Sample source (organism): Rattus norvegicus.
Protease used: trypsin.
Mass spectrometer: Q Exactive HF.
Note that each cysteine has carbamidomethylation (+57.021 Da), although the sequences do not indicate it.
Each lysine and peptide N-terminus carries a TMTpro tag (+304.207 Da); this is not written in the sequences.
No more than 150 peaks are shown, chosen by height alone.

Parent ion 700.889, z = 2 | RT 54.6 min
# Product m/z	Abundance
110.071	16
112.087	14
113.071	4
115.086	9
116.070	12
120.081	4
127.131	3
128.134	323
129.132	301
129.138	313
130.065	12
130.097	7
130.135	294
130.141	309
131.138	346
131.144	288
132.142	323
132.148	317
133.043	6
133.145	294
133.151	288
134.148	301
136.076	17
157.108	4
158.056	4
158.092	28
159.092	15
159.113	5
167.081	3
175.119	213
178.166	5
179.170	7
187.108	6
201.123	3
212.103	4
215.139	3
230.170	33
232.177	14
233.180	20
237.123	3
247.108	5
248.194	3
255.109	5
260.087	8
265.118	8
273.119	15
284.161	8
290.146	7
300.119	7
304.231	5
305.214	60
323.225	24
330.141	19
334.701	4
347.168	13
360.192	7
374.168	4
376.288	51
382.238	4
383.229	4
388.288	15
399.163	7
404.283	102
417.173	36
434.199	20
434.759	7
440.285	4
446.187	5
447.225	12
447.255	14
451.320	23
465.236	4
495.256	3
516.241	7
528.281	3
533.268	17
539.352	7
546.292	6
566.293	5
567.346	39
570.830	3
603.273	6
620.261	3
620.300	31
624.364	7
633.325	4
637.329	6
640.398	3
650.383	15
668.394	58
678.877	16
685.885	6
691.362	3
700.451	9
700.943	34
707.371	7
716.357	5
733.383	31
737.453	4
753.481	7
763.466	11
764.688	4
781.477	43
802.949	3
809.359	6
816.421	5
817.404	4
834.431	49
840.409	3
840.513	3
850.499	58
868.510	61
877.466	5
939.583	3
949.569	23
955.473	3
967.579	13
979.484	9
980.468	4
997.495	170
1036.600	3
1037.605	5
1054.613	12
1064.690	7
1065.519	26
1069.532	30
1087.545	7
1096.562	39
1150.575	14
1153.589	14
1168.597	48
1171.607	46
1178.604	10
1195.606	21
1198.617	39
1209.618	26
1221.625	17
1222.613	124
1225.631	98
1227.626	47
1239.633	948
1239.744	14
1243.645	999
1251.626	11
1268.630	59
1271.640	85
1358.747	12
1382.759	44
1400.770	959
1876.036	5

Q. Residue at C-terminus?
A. Arginine, symbol R.

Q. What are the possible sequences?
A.
  VYTLSVSGDR | 0.99

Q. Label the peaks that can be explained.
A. prec (1400.77), reporter (131.14), reporter (132.14), reporter (128.13), reporter (132.15), reporter (129.14), reporter (130.14), reporter (129.13), reporter (134.15), reporter (130.14), reporter (133.15), reporter (133.15), reporter (131.14), y1 (175.12), y9 (997.50), b1 (404.28), b5 (868.51), cleaved tag (305.21), b3 (668.39), b5-H2O (850.50), a1 (376.29), y8 (834.43), b4 (781.48), b2 (567.35), y4-NH3 (417.17), y7 (733.38), y6 (620.30), y1-NH3 (158.09), b6-H2O (949.57), y4 (434.20), y3-NH3 (330.14), y5 (533.27), immonium Y (136.08), y2-NH3 (273.12), b3-H2O (650.38), immonium R-NH3 (112.09), b6 (967.58), y3 (347.17), b7 (1054.61), b4-H2O (763.47), y9-H2O (979.48), internal-SGD (260.09), a4 (753.48), y5-NH3 (516.24), a2 (539.35), y2 (290.15), y6-NH3 (603.27), y7-NH3 (716.36), y8-H2O (816.42), y9-NH3 (980.47), y1-H2O (157.11), internal-YTLS (465.24), y8-NH3 (817.40), a3 (640.40), a6 (939.58), reporter (127.13), a5 (840.51), b7-H2O (1036.60)

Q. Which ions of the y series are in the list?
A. y1, y2, y3, y4, y5, y6, y7, y8 and y9.

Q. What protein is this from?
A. BUB3 mitotic checkpoint protein (Bub3, A0A8I5ZYB5), residues 140 to 149.

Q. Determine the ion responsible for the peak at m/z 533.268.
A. m/z 533.268 represents y5, namely the last 5 residues (VSGDR), charge 1+.